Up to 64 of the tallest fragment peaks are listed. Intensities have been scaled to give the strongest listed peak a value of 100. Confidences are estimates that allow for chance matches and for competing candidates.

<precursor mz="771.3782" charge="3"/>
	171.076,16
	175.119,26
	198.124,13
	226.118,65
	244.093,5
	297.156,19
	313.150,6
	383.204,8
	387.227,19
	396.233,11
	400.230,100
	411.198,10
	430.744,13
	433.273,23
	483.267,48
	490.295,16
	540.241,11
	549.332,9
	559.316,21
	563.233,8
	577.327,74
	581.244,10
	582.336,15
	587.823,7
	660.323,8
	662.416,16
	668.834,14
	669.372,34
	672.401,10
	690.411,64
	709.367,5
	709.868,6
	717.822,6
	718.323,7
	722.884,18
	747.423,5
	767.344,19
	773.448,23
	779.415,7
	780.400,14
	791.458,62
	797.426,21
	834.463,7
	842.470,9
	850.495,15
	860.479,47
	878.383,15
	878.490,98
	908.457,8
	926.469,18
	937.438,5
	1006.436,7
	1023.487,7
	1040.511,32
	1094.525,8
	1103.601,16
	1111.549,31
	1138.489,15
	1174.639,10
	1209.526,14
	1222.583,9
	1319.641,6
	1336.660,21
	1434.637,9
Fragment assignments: 175.12 is y1+ +R, 400.23 is y3+ +PQ, 581.24 is y4+ +T(ph), 767.34 is y6+ +SV, 1138.49 is y9+ +NEQ, 1209.53 is y10+ +A, 1434.64 is y12+ +PQ, 717.82 is y12++, 433.27 is b1+ +(tmtpro)-Q, 490.30 is b2+ +G, 577.33 is b3+ +S, 690.41 is b4+ +I, 791.46 is b5+ +T, 878.49 is b6+ +S, 1103.60 is b8+ +PQ, 1174.64 is b9+ +A, 383.20 is y3-NH3+, 483.27 is y4-H3PO4+, 563.23 is y4-H2O+, 582.34 is y5-H3PO4+, 669.37 is y6-H3PO4+, 797.43 is y7-H3PO4+, 878.38 is y7-NH3+, 926.47 is y8-H3PO4+, 1006.44 is y8-H2O+, 1040.51 is y9-H3PO4+, 1111.55 is y10-H3PO4+, 1336.66 is y12-H3PO4+, 668.83 is y12-H3PO4++, 559.32 is b3-H2O+, 672.40 is b4-H2O+, 773.45 is b5-H2O+, 860.48 is b6-H2O+, 549.33 is a3+, 662.42 is a4+, 850.50 is a6+, 198.12 is internal-PQ-CO, 226.12 is internal-PQ, 244.09 is internal-NE, 297.16 is internal-PQA, 313.15 is internal-SPQ, 411.20 is internal-PQAN, 540.24 is internal-PQANE, 718.32 is y12++ isotope
Putative peptide: (tmtpro)-QGSITSPQANEQSVT(ph)PQR, 99%
Modified residues: a TMTpro tag on the N-terminus and phosphorylation on T15 | Elemental formula: C86[13C]7H156N27[15N]2O37P | Calculated monoisotopic mass: 2311.1130 Da | Mass error: -0.1 ppm | Source protein: Serine/arginine repetitive matrix protein 2 (SRRM2, Q9UQ35) | Residues: 852-869 | Observed mass: 2311.113 Da | Residues whose order the peaks leave open: P7-Q8, N10-Q12, S13-V14, P16-Q17

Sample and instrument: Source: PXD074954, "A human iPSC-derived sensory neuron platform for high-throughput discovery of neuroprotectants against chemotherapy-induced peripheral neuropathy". organism=Homo sapiens. Conditions of this sample: run type: fraction series; extract: Fe-NTA phosphopeptide enrichment; fraction: 11. Enzyme used for proteolysis: trypsin. Fragment spectra were generated by HCD and measured on Orbitrap Ascend.